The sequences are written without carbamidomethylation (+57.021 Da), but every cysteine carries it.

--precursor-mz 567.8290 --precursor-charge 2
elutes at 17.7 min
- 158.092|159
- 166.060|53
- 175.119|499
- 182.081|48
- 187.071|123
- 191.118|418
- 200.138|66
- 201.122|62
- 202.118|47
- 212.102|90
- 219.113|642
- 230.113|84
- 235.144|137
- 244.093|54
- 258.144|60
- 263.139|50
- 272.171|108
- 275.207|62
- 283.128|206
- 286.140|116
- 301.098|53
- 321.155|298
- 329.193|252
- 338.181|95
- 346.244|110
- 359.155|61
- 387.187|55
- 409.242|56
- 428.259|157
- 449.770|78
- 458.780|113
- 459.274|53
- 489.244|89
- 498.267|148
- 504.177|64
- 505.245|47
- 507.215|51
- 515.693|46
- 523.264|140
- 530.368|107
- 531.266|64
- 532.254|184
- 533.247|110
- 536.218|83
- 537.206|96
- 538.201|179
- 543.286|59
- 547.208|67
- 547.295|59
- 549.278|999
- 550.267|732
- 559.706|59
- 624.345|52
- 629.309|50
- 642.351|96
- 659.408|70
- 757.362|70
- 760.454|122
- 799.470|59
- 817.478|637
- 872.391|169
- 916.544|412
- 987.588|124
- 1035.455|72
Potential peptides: {"FAVGTEAIAKK": "99%"}
Bond coverage: 8 of 10
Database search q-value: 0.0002
Order not fixed by the main ion series: A7-I8
Annotated peaks: b2 = 219.113 | y8 = 817.478 | a2 = 191.118 | y9 = 916.544 | y10 = 987.588 | y7 = 760.454 | y9 2+ = 458.780 | y3 = 346.244 | y5 = 530.368 | y9-H2O 2+ = 449.770 | y6 = 659.408 | y2 = 275.207 | int(GTEA) = 359.155 | int(VGT) = 258.144 | y8-H2O = 799.470 | y8 2+ = 409.242 | int(VGTE) = 387.187

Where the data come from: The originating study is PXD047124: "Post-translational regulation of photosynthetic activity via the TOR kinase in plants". Species: Nicotiana benthamiana. Sample details: material: leaf. Enzymatic digestion was performed using trypsin. Mass spectrometer Q Exactive, fragmentation HCD.